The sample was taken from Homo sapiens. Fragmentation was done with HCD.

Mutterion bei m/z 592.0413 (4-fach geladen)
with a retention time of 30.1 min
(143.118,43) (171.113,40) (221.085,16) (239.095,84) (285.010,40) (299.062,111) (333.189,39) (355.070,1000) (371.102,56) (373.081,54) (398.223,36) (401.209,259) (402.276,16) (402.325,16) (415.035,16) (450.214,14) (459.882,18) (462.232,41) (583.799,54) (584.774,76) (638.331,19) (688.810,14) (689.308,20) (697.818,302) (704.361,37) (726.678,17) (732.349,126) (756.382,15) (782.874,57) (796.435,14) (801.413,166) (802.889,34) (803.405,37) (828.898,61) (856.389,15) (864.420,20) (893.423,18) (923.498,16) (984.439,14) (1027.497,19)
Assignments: 333.189 = y3, 462.232 = y4, 704.361 = y6, 801.413 = y7, 401.209 = y7²⁺, 1027.497 = y9, 828.898 = y15²⁺, 864.420 = y16²⁺, 732.349 = y22³⁺, 171.113 = b2, 638.331 = b8, 782.874 = b17²⁺, 143.118 = a2
Rank 1: VAPGAGQGASSSRPDPEPLEEGTR, good
Mods: none | Calculated mass: 2364.1306 Da | Error: +2.3 ppm | Intensity explained: 30% | Backbone bonds with an ion: 8 of 23 | Protein: Myosin light chain kinase 3 (MYLK3, Q32MK0) | Organism: Homo sapiens | Observed mass: 2364.136 Da | Stretches of unproven order: V1-A2, P3-G8, S10-D15, P16-E17, L19-E20, G22-R24